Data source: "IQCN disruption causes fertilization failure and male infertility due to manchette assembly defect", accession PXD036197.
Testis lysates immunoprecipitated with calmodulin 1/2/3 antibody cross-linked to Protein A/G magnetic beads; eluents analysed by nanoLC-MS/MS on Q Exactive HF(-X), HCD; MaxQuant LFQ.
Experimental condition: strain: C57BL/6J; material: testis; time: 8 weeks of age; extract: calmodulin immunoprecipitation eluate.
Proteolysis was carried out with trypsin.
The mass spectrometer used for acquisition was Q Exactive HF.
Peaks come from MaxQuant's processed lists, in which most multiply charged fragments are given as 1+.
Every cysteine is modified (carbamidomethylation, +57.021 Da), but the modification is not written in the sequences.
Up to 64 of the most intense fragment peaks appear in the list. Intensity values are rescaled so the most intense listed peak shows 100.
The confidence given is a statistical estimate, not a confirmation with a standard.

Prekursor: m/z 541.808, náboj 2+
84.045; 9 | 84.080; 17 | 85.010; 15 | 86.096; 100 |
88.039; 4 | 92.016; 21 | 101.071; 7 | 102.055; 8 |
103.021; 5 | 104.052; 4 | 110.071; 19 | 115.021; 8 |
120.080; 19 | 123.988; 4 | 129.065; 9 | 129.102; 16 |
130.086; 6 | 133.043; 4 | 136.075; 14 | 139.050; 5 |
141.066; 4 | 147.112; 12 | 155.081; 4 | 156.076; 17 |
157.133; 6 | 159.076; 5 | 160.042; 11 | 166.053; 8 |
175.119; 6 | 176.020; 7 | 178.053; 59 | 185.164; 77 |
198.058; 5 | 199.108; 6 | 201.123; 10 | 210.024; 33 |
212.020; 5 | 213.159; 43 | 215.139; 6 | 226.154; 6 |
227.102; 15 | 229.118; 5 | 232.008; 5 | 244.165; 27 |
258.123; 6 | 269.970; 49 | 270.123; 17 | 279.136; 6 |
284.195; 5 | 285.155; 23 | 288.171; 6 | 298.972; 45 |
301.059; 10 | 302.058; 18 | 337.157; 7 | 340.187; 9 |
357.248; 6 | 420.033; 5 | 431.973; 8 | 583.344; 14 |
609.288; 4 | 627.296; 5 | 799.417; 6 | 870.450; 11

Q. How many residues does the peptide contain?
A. The peptide is 10 residues long.

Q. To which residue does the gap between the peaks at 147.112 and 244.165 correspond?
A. The distance between the peaks is 97.053, which fits the residue mass of proline (P), 97.053.

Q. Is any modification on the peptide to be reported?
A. No, nothing to report.

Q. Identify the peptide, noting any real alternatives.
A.
1) VLASEPEIPK: confident

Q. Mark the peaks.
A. {"Imm-L/I": 86.096, "a2": 185.164, "b2": 213.159, "y2": 244.165, "Imm-K-NH3": 84.080, "y1-H2O": 129.102, "y5": 583.344, "y1": 147.112, "y8": 870.450, "int. PEI": 340.187, "Imm-E-H2O": 84.045, "Imm-E": 102.055, "y7": 799.417, "y1-NH3": 130.086, "y3": 357.248, "y2-H2O": 226.154, "b3": 284.195}

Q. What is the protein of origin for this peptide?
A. Adenylate kinase 2, mitochondrial (Ak2, Q9WTP6), residues 5 to 14.

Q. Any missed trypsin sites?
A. No.